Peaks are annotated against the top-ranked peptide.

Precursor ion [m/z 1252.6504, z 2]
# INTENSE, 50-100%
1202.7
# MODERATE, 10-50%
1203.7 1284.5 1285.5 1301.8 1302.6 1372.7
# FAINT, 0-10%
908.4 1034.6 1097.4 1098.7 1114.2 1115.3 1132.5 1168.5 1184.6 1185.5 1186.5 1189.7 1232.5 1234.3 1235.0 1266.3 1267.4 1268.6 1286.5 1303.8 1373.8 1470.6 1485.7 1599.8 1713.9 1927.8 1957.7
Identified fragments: {"y_12": 1202.7, "b_12": 1302.6, "y_13": 1301.8, "y_14": 1372.7, "b_12-18": 1284.5, "b_12-18+i": 1285.5, "b_10": 1132.5, "y_17": 1713.9, "b_11-17": 1186.5, "y_19": 1927.8, "y_12-18": 1184.6, "y_15": 1485.7, "b_10-17": 1115.3, "y_14+i": 1373.8, "y_10": 1034.6, "b_12+i": 1303.8}
Possible sequences:
#1 TC(+57.02)DSITLNNIAVPAGTTLDLSSLK (90%)
Modified residues: carbamidomethylation on C2
Explained intensity: 82%
Bond coverage: 7 of 23
Order not shown by the fragments: T1-I5, T6-L7, P13-A14, G15-K24

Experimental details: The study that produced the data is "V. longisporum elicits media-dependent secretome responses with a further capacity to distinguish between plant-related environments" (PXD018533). The sample was obtained from Verticillium longisporum. Sample conditions: strain: Vl43; material: culture supernatant (exoproteome); medium: simulated xylem medium; time: 4 days in test medium after 4 days pre-culture. Digest: trypsin. Instrument used: LTQ Orbitrap Velos. Fragmentation used: CID. The fragment scans are low resolution (about ±0.5 m/z).